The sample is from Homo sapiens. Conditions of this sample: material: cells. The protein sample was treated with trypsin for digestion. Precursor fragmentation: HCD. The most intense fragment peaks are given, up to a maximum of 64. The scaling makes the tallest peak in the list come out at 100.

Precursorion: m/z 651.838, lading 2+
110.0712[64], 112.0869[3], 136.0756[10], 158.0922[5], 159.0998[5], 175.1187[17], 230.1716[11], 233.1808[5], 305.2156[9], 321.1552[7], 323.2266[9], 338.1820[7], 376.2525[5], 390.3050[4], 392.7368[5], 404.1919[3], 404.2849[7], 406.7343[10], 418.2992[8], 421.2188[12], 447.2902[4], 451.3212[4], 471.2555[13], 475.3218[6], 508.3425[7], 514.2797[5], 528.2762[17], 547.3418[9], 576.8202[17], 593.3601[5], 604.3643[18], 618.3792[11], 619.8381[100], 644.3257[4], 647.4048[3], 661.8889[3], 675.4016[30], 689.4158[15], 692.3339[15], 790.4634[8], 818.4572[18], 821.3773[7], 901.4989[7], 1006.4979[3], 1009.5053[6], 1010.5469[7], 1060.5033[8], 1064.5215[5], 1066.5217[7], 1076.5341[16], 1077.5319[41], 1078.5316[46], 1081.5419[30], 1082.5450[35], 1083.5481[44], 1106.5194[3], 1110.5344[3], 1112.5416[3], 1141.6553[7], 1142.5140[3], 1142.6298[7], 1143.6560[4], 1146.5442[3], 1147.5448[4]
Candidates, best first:
- (tmtpro)-LEAAEM(ox)YR 90%
Mods: a TMTpro tag on the N-terminus and oxidation on M6
Molecular formula: C50[13C]7H92N12[15N]2O18S
Calculated mass: 1301.6610 Da
Explained intensity: 33%
Bond coverage: 7 of 7
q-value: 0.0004
Measured neutral mass: 1301.661 Da
Peak annotations:
175.12  y1
338.18  y2
418.30  b1
547.34  b2
618.38  b3
689.42  b4
818.46  b5
158.09  y1-NH3
321.16  y2-NH3
421.22  y3-CH4SO
692.33  y6-CH4SO
821.38  y7-CH4SO
901.50  b6-CH4SO
390.31  a1
790.46  a5
619.84  precursor-CH4SO(2+)
112.09  imm. R-NH3
136.08  imm. Y
305.22  whole tag